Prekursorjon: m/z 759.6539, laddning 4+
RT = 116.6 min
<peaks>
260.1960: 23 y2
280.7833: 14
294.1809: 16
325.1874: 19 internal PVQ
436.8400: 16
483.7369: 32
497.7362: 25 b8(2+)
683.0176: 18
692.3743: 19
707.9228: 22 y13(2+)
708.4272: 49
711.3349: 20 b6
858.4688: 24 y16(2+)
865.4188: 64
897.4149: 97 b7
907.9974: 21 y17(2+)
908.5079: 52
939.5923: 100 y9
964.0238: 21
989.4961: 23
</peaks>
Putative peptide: ITTHEEWPVQVDGEPHIQPPGTITILK 0.90
Calculated mass: 3034.5764 Da
Explained intensity: 52%
Cleavages seen: 8 of 26
Protein: Diacylglycerol kinase (dgk-1, Q17860)
Precursor neutral mass: 3034.586 Da
Residues whose order the peaks leave open: I1-E6, V9-Q10, D12-E14, P15-Q18, P19-I25, L26-K27

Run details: This one is from Caenorhabditis elegans. Young adult worms sonicated in PTS buffer; biotinylated proteins enriched on streptavidin agarose; reduced, alkylated, trypsin digested, detergent removed, C18 desalted. Conditions of this sample: material: whole animals, neuronal proteins labelled by TurboID; genotype: pan-neuronal pkc-1(A160E) gain of function; pan-neuronal TurboID; time: young adult; extract: streptavidin-enriched proteins, total peptides. Proteins were cut into peptides with trypsin. Fragmentation: HCD; instrument: Q Exactive HF.